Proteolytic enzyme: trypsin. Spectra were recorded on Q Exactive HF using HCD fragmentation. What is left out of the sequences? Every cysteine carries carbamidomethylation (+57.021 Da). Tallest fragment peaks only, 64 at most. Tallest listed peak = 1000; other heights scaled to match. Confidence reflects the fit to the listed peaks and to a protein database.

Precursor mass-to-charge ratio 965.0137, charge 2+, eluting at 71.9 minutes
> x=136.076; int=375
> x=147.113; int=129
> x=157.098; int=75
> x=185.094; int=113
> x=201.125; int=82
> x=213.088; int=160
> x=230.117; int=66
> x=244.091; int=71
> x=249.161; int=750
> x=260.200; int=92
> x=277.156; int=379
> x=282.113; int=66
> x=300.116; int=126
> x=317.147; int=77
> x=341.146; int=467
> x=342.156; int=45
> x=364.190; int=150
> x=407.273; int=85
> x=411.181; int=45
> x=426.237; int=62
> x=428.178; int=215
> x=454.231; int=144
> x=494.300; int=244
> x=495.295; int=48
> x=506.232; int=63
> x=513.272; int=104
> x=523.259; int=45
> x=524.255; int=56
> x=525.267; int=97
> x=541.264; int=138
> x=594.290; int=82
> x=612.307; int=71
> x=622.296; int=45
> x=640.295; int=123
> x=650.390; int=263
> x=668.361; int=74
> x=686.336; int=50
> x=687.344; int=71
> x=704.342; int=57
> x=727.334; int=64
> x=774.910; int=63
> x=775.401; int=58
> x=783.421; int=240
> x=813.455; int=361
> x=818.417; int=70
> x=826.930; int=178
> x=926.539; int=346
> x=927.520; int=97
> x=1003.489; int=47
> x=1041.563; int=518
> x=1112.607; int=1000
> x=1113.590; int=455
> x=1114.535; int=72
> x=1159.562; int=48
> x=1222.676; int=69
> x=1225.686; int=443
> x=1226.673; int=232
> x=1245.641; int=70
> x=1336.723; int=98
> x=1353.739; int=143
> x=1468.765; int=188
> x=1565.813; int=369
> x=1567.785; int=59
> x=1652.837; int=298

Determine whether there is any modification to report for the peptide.
Yes. Mods: formylation on K12.

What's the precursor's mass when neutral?
By the relation M = (m/z − 1.00728) × 2, M is 1928.013 Da.

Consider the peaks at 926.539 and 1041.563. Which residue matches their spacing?
Gap 115.024: aspartate (D), residue mass 115.027.

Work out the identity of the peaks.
{"y(1)+ +K": 147.113, "y(2)+ +I": 260.200, "y(3)+ +F": 407.273, "y(4)+ +S": 494.300, "y(5)+ +K[Formyl]": 650.390, "y(6)+ +Y": 813.455, "y(7)+ +L": 926.539, "y(8)+ +D": 1041.563, "y(9)+ +A": 1112.607, "y(10)+ +L": 1225.686, "y(11)+ +Q": 1353.739, "y(12)+ +D": 1468.765, "y(13)+ +P": 1565.813, "y(13)++": 783.421, "y(14)+ +S": 1652.837, "y(14)++": 826.930, "b(2)+ +YI": 277.156, "b(3)+ +S": 364.190, "b(9)+": 1003.489, "y(11)-NH3+": 1336.723, "y(11)-H2O++": 668.361, "y(13)-NH3++": 774.910, "y(14)-NH3++": 818.417, "a(2)+": 249.161, "internal SP-CO": 157.098, "internal SP": 185.094, "internal IS": 201.125, "internal PD": 213.088, "internal PDQ": 341.146, "internal SPDQ": 428.178, "internal PDQL": 454.231, "internal PDQLA": 525.267, "internal PDQLAD": 640.295, "imm. Y": 136.076}

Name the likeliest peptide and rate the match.
1) YISPDQLADLYK[Formyl]SFIK (prob. 0.90)

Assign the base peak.
m/z: 1112.607 | Ion: y(9)+ | Description: the last 9 residues (ADLYKSFIK), charge 1+

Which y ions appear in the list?
y1, y2, y3, y4, y5, y6, y7, y8, y9, y10, y11, y12, y13 and y14.